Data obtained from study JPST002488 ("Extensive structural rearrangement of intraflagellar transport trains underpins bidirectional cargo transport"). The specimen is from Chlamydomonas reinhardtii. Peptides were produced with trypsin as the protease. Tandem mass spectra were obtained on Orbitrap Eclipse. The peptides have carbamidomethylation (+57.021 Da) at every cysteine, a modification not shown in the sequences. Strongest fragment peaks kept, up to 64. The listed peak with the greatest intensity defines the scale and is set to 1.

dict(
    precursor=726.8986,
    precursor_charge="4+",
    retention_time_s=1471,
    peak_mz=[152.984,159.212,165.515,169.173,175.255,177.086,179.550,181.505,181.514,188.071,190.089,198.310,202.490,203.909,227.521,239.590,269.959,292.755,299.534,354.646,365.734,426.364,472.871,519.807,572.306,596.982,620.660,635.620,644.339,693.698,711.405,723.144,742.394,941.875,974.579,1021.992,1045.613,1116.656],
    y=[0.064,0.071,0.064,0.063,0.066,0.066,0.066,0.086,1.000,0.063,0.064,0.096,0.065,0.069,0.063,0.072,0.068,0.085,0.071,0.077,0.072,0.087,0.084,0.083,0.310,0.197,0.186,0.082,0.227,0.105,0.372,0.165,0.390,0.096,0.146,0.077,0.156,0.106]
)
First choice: RFPRPLNFDPKDPAHAAFVQAGAILR (60%)
Measured neutral mass: 2903.565 Da
Peak labels: 974.579 = y9; 1045.613 = y10; 1116.656 = y11; 711.405 = y14(2+); 572.306 = b9(2+); 742.394 = b12(2+); 596.982 = b15(3+); 620.660 = b16(3+); 644.339 = b17(3+)